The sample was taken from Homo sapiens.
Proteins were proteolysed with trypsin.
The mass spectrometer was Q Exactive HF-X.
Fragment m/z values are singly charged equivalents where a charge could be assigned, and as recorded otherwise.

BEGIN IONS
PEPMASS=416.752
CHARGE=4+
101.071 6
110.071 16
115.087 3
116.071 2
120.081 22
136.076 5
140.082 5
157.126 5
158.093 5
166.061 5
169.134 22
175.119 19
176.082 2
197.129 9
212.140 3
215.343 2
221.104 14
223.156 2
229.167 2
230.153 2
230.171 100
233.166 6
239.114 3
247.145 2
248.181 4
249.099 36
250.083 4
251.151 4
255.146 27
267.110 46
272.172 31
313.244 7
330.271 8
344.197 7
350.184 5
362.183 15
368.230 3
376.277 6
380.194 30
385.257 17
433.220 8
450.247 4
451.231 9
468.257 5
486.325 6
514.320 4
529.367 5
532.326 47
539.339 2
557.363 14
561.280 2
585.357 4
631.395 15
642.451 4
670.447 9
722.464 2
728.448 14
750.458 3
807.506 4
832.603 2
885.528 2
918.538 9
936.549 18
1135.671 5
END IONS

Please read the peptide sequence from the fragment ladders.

Precursor m/z 416.752, charge 4+, neutral mass 1662.979 Da.

y-ion ladder, read starting at the C-terminus, from H2O plus a proton (19.018):
y1 175.119: +156.101 = R
y2 272.172: +97.053 = P
y3 385.257: +113.085 = L/I
y4 532.326: +147.069 = F
y5 631.395: +99.069 = V
y6 728.448: +97.053 = P
The whole peptide (MH+) lies 935.54 above the last y ion, matching residues not identified by this step

The b ions, taken from the N-terminus, build up from a proton (1.007):
b2 267.110: +266.103 = a gap that fits E + H (order open)
b3 380.194: +113.084 = L/I
b4 451.231: +71.037 = A
b6 936.549: +485.318 = a gap that fits K(+229.16) + Q (order open)

Together the steps give <gap 266.103>LA<gap 485.318>PVFLPR, with each open stretch written as its mass. Read L as L or I.

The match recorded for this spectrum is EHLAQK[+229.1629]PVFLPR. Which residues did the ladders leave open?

266.103 Da is EH, whose residues add up to 266.102.
485.318 Da is QK[+229.1629], whose residues add up to 485.316.
The peptide's calculated mass is 1662.977 Da.

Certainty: 0.99
Identified fragments: y1 = 175.119 | y2 = 272.172 | y3 = 385.257 | y4 = 532.326 | y5 = 631.395 | y6 = 728.448 | b2 = 267.110 | b3 = 380.194 | b4 = 451.231 | b6 = 936.549 | y1-NH3 = 158.093 | y2-NH3 = 255.146 | y3-NH3 = 368.230 | b2-H2O = 249.099 | b3-H2O = 362.183 | b4-H2O = 433.220 | b5-H2O = 561.280 | b6-H2O = 918.538 | a2 = 239.114 | int PV-CO = 169.134 | int PV = 197.129 | int HL-CO = 223.156 | int VF = 247.145 | int HL = 251.151 | int PVF = 344.197 | int HLAQ = 450.247 | int QK[+229.1629] = 486.325 | int AQK[+229.1629] = 557.363 | int LAQK[+229.1629] = 670.447 | immonium Q = 101.071 | immonium H = 110.071 | immonium F = 120.081 | cleaved tag = 230.171